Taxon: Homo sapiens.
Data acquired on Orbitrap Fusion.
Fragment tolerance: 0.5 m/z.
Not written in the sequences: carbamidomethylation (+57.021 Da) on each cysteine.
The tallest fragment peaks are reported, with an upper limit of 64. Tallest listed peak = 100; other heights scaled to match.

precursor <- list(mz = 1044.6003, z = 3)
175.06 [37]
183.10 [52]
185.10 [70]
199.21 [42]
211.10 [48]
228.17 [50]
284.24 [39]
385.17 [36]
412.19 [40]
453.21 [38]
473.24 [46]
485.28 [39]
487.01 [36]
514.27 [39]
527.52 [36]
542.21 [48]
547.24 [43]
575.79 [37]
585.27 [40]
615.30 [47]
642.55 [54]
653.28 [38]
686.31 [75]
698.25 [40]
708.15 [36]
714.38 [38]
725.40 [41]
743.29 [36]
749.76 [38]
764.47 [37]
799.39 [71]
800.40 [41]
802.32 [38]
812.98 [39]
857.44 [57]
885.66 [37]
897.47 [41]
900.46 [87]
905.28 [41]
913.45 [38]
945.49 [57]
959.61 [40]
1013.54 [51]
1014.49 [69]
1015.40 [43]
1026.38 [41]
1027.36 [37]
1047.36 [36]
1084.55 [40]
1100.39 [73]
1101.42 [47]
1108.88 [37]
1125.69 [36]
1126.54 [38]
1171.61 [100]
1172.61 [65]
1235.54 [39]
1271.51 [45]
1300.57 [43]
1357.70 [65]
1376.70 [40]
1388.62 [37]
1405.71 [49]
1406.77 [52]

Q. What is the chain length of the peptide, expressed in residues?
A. Length: 30 residues.

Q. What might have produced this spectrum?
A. GGISNILEELVVQPLLVSVSALTLATETVR[+10.0083]
Confidence: 0.99

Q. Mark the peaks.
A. 185.10 (y1) | 228.17 (b3) | 284.24 (y2) | 385.17 (y3) | 514.27 (y4) | 542.21 (b6) | 615.30 (y5) | 686.31 (y6) | 799.39 (y7) | 800.40 (y7 iso1) | 900.46 (y8) | 913.45 (b9) | 1013.54 (y9) | 1084.55 (y10) | 1171.61 (y11) | 1172.61 (y11 iso1) | 1357.70 (y13)

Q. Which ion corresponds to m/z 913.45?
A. m/z 913.45 is b9: the first 9 residues (GGISNILEE), charge 1+.

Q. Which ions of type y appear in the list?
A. y1, y2, y3, y4, y5, y6, y7, y8, y9, y10, y11 and y13.

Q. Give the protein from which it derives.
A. T-complex protein 1 subunit delta (CCT4, P50991), residues 498 to 527.

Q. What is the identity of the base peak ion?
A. Ion y11 is the peak at m/z 1171.61: the last 11 residues (SALTLATETVR), charge 1+.